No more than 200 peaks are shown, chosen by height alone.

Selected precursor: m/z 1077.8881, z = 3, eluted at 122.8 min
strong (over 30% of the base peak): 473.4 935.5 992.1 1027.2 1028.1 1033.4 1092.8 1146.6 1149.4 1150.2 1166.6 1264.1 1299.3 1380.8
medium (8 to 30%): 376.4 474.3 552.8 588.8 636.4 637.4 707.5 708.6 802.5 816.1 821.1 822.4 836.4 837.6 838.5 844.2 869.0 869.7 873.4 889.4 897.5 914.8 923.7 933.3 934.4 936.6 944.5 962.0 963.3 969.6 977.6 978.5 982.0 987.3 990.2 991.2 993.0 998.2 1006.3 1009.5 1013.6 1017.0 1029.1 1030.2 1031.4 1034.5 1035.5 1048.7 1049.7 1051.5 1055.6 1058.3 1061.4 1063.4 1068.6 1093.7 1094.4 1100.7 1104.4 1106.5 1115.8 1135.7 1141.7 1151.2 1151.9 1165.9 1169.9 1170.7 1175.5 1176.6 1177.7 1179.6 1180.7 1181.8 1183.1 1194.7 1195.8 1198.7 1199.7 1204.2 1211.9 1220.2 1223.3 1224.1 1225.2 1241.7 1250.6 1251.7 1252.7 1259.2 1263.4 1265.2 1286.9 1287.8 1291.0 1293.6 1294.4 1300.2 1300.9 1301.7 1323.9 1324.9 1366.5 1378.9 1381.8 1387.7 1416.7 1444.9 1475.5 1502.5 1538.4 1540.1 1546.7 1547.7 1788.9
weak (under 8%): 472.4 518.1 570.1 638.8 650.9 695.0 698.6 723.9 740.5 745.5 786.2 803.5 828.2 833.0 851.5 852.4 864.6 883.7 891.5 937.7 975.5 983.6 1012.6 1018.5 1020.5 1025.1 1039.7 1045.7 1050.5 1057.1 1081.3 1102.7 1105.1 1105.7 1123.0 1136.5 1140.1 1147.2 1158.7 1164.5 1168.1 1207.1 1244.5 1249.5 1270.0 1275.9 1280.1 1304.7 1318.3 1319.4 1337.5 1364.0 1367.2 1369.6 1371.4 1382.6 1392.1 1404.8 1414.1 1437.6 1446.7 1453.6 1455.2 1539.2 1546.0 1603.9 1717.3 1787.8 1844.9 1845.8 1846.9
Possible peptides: {"[TMT6plex]-DGGQYALVAAC[Nethylmaleimide]AAGGQGHAMIVEAYPK[TMT6plex]": "99%"}
Modifications: a TMT 6/10/11-plex tag on the N-terminus, N-ethylmaleimide on C11 and a TMT 6/10/11-plex tag on K27 | Molecular formula: C137[13C]8H225N35[15N]2O42S2 | Calculated mass: 3230.6258 Da | Intensity explained: 26% | Cleavages seen: 15 of 26 | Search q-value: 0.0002 | Source protein: Trifunctional enzyme subunit beta, mitochondrial (Hadhb, Q99JY0) | Protein positions: 449-475 | Organism: Mus musculus | Measured neutral mass: 3230.642 Da
Marked peaks:
| m/z | ion |
|---|---|
| 473.4 | y2 |
| 636.4 | y3 |
| 707.5 | y4 |
| 836.4 | y5 |
| 935.5 | y6 |
| 1048.7 | y7 |
| 1179.6 | y8 |
| 1250.6 | y9 |
| 1387.7 | y10 |
| 1444.9 | y11 |
| 844.2 | y14(2+) |
| 1241.7 | y22(2+) |
| 1033.4 | b8 |
| 1104.4 | b9 |
| 1175.5 | b10 |
| 1787.8 | b16 |
| 1844.9 | b17 |
| 1027.2 | b19(2+) |
| 1092.8 | b20(2+) |
| 1198.7 | b22(2+) |
| 1263.4 | b23(2+) |
| 1149.4 | y20(2+) or b21(2+) |
| 474.3 | y2 iso1 |
| 637.4 | y3 iso1 |
| 708.6 | y4 iso1 |
| 837.6 | y5 iso1 |
| 936.6 | y6 iso1 |
| 1034.5 | b8 iso1 |
| 1180.7 | y8 iso1 |
| 1845.8 | b17 iso1 |

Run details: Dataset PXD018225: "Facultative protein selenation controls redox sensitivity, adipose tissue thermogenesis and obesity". The analysed material came from Mus musculus. Protease: trypsin. The spectra come from LTQ Orbitrap Velos, and fragmentation was by CID. Low-resolution MS/MS; allow 0.5 m/z on fragment masses.